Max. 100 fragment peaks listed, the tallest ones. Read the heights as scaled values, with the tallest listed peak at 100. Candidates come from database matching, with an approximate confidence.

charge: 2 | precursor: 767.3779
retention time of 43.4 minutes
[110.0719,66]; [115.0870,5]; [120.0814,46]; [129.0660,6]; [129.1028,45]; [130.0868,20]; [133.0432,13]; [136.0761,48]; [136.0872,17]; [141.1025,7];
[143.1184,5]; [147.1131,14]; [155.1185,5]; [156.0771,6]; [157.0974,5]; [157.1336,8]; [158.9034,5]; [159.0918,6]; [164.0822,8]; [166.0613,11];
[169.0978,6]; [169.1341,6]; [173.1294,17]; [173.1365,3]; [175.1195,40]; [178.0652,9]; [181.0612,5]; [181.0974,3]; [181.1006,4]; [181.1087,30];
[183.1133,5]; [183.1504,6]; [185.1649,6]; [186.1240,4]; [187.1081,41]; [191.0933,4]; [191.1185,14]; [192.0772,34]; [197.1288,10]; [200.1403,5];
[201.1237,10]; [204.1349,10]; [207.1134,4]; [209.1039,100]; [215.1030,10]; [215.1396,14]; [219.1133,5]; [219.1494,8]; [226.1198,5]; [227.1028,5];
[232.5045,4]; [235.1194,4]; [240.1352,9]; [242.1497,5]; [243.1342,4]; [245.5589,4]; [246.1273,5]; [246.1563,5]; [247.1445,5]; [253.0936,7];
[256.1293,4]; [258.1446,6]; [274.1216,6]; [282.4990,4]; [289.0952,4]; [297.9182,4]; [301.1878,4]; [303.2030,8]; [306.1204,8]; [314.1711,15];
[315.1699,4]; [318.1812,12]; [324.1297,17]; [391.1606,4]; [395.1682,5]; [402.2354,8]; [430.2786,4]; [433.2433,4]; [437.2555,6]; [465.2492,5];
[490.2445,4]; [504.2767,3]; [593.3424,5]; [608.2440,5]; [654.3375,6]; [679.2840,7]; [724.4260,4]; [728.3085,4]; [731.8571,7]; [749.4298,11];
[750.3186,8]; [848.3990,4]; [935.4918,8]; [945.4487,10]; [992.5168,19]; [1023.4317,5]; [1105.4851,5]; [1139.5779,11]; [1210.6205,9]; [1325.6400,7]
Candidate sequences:
- AHN[+0.9840]AFGGEGVYAIAR, 99%
PTMs: deamidation on N3 | Calculated mass: 1532.7372 Da | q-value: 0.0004 | Measured neutral mass: 1532.741 Da | Order not fixed by the main ion series: G7-E8, G9-V10, A12-I13
Interpreted peaks: 110.07 -> imm(H); 120.08 -> imm(F); 129.10 -> internal-GV-CO; 136.08 -> imm(Y); 157.10 -> internal-GV; 175.12 -> y1; 181.11 -> a2; 191.09 -> b2-H2O; 191.12 -> internal-AF-CO; 209.10 -> b2; 219.11 -> internal-AF; 246.16 -> y2; 253.09 -> internal-HN[+0.9840]; 306.12 -> b3-H2O; 324.13 -> b3; 391.16 -> internal-N[+0.9840]AFG; 395.17 -> b4; 430.28 -> y4; 593.34 -> y5; 731.86 -> y14 2+; 749.43 -> y7; 935.49 -> y9; 992.52 -> y10; 1139.58 -> y11; 1210.62 -> y12; 1325.64 -> y13

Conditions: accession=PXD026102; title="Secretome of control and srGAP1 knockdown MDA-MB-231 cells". The sample was obtained from Homo sapiens. The proteins were cleaved with trypsin. The mass spectrometer was Q Exactive HF.